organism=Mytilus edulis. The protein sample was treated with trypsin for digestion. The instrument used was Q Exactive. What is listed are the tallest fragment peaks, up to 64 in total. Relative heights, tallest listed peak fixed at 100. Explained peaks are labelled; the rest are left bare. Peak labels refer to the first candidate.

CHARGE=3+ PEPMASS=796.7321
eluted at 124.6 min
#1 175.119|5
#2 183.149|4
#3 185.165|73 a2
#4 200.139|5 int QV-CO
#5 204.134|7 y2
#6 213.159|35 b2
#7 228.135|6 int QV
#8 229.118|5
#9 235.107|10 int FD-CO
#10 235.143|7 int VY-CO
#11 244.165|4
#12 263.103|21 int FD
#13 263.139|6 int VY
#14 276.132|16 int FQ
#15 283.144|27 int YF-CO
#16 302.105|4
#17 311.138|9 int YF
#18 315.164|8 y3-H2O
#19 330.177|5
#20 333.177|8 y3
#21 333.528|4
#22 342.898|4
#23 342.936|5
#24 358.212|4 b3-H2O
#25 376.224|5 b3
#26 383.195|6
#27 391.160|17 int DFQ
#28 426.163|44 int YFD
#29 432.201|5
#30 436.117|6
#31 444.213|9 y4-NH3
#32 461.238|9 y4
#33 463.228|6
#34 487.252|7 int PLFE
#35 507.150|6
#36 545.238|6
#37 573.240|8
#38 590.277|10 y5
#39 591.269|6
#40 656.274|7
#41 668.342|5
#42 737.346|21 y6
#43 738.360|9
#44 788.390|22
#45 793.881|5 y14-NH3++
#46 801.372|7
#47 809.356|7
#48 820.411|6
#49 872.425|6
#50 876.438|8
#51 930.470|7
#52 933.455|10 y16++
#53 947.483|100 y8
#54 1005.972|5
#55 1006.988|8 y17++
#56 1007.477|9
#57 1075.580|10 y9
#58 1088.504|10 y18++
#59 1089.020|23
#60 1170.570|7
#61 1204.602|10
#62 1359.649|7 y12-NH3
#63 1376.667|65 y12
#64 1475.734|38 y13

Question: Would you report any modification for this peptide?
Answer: None.

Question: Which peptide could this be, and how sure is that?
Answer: IVYFDFQVGDEKPLFEQEGK
Probability correct: 0.99
Next best: n/a

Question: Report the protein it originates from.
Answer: TMED7 (MEDL_52437, A0A8S3UCD7), residues 47 to 66.

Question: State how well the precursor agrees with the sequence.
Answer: The theoretical value, m/z 796.7301, yields a relative error of +2.5 ppm.

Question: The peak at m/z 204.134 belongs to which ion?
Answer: The signal at m/z 204.134 corresponds to y2, namely the last 2 residues (GK), charge 1+.